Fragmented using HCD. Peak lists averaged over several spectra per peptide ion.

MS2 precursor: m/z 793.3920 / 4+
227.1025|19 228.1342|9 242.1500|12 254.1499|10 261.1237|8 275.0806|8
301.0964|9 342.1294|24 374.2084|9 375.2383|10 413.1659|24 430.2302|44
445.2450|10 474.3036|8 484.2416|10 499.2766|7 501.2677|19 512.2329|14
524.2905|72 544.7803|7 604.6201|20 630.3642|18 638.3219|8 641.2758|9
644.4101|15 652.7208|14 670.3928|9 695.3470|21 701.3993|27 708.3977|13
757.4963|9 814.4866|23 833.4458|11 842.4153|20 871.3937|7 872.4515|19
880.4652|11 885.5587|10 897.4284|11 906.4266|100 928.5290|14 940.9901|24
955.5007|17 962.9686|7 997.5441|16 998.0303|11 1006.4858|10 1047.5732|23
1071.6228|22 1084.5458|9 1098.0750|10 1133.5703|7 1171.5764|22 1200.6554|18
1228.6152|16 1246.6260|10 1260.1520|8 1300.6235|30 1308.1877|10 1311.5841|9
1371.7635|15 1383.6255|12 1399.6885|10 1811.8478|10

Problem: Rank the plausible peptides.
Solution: AGKPYLALNC[Carbamidomethyl]ASIPEDAVESELFGHAPEGK
ID confidence: 0.99

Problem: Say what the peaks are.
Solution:
ion	m/z
internal-PE	227.1025
internal-LN	228.1342
internal-PY	261.1237
internal-NC[Carbamidomethyl]	275.0806
internal-PED	342.1294
internal-PYL	374.2084
internal-PEDA	413.1659
y4+	430.2302
internal-PYLA	445.2450
y5-NH3+	484.2416
y5+	501.2677
internal-PEDAV	512.2329
b10++	544.7803
y17+++	604.6201
b6+	630.3642
y6+	638.3219
internal-PEDAVE	641.2758
y7+	695.3470
b7+	701.3993
b8+	814.4866
y8+	842.4153
y17-H2O++	897.4284
y17++	906.4266
b9+	928.5290
y9+	955.5007
y18++	962.9686
y19++	1006.4858
y10+	1084.5458
y11+	1171.5764
b12-H2O+	1228.6152
b12+	1246.6260
y12+	1300.6235
y13+	1399.6885
y17+	1811.8478

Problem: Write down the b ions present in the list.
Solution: b6, b7, b8, b9, b10 and b12.

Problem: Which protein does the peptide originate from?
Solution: HTH-type transcriptional regulatory protein TyrR (tyrR, P07604), residues 254 to 283.

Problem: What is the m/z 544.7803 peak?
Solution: That's b10++ at m/z 544.7803, in other words the first 10 residues (AGKPYLALNC), charge 2+.

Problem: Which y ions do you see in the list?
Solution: y4, y5, y6, y7, y8, y9, y10, y11, y12, y13, y17, y18 and y19.